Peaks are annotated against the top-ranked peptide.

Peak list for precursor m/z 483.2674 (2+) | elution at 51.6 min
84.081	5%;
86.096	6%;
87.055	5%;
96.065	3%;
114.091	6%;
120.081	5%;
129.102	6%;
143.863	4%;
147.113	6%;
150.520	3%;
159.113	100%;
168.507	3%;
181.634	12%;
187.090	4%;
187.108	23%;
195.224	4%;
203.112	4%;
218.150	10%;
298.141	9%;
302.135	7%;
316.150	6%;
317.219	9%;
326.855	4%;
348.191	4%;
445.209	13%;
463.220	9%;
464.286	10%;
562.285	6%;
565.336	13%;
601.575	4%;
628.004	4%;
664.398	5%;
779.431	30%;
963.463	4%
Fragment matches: 147.113 -> y1; 218.150 -> y2; 317.219 -> y3; 464.286 -> y4; 565.336 -> y5; 664.398 -> y6; 779.431 -> y7; 187.108 -> b2; 302.135 -> b3; 129.102 -> y1-H2O; 159.113 -> a2; 298.141 -> int(DVT-H2O); 316.150 -> int(DVT); 348.191 -> int(VTF); 463.220 -> int(DVTF); 84.081 -> Imm-K-NH3; 120.081 -> Imm-F
Candidate peptides:
1. SVDVTFVAK, 99%
Calculated mass: 964.5229 Da
Mass error: -2.8 ppm
Backbone bonds with an ion: 7 of 8

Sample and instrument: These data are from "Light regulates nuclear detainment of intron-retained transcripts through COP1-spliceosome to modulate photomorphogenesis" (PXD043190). Sample origin: Arabidopsis thaliana. Recorded for this sample: genotype: DCS2 overexpression (YFP tag); treatment: immunoprecipitation bait DCS2 (YFP tag). Proteolysis was carried out with trypsin. The fragmentation method was HCD, and the measurements were made on Orbitrap Fusion.